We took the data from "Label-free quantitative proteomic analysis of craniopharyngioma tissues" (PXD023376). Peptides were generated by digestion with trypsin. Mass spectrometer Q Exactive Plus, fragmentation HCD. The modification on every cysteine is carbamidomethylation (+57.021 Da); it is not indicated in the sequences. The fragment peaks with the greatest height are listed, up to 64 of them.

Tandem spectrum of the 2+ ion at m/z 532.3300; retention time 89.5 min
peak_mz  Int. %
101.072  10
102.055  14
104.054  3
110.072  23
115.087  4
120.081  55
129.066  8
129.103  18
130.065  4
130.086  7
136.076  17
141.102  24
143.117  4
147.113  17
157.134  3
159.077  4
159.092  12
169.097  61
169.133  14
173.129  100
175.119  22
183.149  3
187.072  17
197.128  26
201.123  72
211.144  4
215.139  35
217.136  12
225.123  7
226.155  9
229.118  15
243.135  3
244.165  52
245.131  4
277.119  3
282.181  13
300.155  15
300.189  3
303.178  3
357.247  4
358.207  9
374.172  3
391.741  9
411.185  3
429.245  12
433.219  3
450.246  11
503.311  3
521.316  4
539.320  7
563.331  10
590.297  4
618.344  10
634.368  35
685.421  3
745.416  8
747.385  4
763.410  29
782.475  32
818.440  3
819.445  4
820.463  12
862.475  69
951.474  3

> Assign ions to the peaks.
129.103	y1-H2O
130.086	y1-NH3
141.102	a2
147.113	y1
169.097	b2
226.155	y2-H2O
244.165	y2
282.181	b3
358.207	y3
391.741	y7 2+
539.320	internal-PTLLN
685.421	y6
782.475	y7

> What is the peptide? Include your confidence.
1. PALPTLLNPK (prob. 99%)

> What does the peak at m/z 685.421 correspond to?
m/z 685.421 is identified as y6, representing the last 6 residues (TLLNPK), charge 1+.